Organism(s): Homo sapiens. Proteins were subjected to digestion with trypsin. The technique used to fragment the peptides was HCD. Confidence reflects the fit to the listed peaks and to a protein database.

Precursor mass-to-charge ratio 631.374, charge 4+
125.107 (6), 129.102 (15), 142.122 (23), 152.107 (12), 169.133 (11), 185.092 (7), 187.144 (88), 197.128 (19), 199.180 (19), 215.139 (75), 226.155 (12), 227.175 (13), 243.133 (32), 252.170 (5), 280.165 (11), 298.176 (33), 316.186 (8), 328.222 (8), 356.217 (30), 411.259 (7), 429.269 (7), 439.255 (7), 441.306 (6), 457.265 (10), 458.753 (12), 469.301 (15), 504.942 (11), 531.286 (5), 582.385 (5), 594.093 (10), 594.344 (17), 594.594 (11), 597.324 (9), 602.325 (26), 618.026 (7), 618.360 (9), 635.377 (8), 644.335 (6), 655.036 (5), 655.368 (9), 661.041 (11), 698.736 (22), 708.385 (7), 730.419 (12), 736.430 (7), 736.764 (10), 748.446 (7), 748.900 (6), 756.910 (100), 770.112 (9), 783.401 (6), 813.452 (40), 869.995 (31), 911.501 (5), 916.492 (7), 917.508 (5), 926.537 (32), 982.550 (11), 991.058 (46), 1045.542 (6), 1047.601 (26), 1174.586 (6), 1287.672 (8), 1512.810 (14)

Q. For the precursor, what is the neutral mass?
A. 2521.467 Da, calculated as (m/z − 1.00728) × 4.

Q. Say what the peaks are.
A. 531.286 is y_4+ | 602.325 is y_5+ | 730.419 is y_6+ | 916.492 is y_7+ | 458.753 is y_7++ | 1045.542 is y_8+ | 1174.586 is y_9+ | 1287.672 is y_10+ | 644.335 is y_10++ | 708.385 is y_11++ | 1512.810 is y_12+ | 756.910 is y_12++ | 504.942 is y_12+++ | 813.452 is y_13++ | 869.995 is y_14++ | 926.537 is y_15++ | 618.026 is y_15+++ | 991.058 is y_16++ | 661.041 is y_16+++ | 1047.601 is y_17++ | 698.736 is y_17+++ | 736.430 is y_18+++ | 770.112 is y_19+++ | 215.139 is b_2+ | 316.186 is b_3+ | 429.269 is b_4+ | 129.102 is y_1-H2O+ | 982.550 is y_16-NH3++ | 197.128 is b_2-H2O+ | 298.176 is b_3-H2O+ | 411.259 is b_4-H2O+ | 187.144 is a_2+ | 199.180 is int LI-CO | 226.155 is int PK | 227.175 is int LI | 243.133 is int IE | 328.222 is int TLI | 356.217 is int LIE | 457.265 is int TLIE | 469.301 is int LIEL | 597.324 is int PKLEE | 783.401 is int PKLEEW | 618.360 is y_15+++ 13C | 736.764 is y_18+++ 13C

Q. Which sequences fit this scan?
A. LTTLIELLLPKLEEWKAQQQK [probable, 90%]